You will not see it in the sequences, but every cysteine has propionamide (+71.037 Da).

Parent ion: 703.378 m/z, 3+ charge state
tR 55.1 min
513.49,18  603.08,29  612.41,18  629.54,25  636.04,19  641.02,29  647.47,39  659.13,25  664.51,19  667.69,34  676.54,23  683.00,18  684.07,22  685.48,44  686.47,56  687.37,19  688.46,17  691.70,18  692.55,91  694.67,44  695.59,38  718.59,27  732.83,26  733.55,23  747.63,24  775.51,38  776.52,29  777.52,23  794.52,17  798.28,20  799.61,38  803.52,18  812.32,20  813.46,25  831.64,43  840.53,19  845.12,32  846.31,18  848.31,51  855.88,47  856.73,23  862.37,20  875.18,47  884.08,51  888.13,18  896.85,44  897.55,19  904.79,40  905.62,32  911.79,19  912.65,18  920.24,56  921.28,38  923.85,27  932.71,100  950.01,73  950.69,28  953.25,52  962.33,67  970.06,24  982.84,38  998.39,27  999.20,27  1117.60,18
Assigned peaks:
y5 513.49
b11²⁺ 603.08
y6 612.41
b12²⁺ 667.69
y7 775.51
b8 812.32
b15²⁺ 848.31
y15²⁺ 855.88
b16²⁺ or y8 904.79
y16²⁺ 920.24
b17²⁺ 953.25
y18²⁺ 998.39
Sequences that fit:
1. LGVEIDNAYKTEYVVIPGK	strong
Formula: C97H154N22O30 | Calculated mass: 2107.1201 Da | Intensity explained: 21% | Bond coverage: 10 of 18 | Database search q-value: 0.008 | Residues the ladder does not order: G2-V3, I5-A8, Y9-T11, I16-P17, G18-K19

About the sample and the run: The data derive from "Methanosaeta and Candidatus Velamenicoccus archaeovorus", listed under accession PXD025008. Metaproteomics of a methanogenic limonene-degrading enrichment culture containing Methanosaeta and the Omnitrophica (OP3) epibiont Candidatus Velamenicoccus archaeovorus, to study its predatory metabolism. Two replicate cultures were split by differential centrifugation into three cell fractions (10kS cells, 100S aggregates, 100S cells), each separated by SDS-PAGE into 10 gel slices. Recorded for this sample: run type: fraction series; organism: Methanosaeta and Candidatus Velamenicoccus archaeovorus (enrichment culture); material: cells; medium: methanogenic medium with limonene as carbon source; extract: 10 000 S pellet (10kS cells); fraction: gel slice 04. enzyme=trypsin. How were the spectra acquired? On LTQ Orbitrap Velos, using CID. Fragments were measured at unit resolution, so match them within 0.5 m/z.